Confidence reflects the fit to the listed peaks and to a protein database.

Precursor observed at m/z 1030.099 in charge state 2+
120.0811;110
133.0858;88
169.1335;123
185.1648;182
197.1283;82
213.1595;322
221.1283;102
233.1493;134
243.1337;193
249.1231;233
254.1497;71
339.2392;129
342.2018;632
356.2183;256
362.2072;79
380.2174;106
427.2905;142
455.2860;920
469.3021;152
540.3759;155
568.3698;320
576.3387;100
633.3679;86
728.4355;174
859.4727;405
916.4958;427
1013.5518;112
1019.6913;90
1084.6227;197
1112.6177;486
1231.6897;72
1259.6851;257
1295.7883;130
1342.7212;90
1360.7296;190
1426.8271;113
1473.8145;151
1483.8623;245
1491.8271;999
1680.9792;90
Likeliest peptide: VLELIPLKIFEMGPVFTL
Estimated confidence: 99%
PTMs: none
Elemental formula: C101H163N19O24S
Monoisotopic mass: 2058.1839 Da
Matched intensity: 72%
Bonds covered: 10 of 17
Protein: Cytochrome c oxidase subunit 2 (MT-CO2, P00403)
Precursor neutral mass: 2058.183 Da
Residues the ladder does not order: V1-L2, P6-I9, F10-E11, P14-V15, T17-L18
Peak assignments:
ion	m/z
y2+	233.15
y3+	380.22
y5+	576.34
y13+	1491.83
b2+	213.16
b3+	342.20
b4+	455.29
b5+	568.37
b9+	1019.69
b11+	1295.79
b12+	1426.83
b13+	1483.86
y3-H2O+	362.21
y13-H2O+	1473.81
a2+	185.16
a4+	427.29
a5+	540.38
PV-CO internal	169.13
PV internal	197.13
FT-CO internal	221.13
LE internal	243.13
FT internal	249.12
GPV internal	254.15
PLK internal	339.24
LEL internal	356.22
LELI internal	469.30
PLKIFE internal	728.44
F immonium	120.08

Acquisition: The biological source of the sample is Homo sapiens. Sample conditions: material: jejunum biopsy tissue; extract: peptides, guanidine HCl homogenate, acetonitrile precipitation, HLB solid phase extraction, reduced and alkylated. No protease was used to prepare these peptides. Mass spectrometer used: Q Exactive.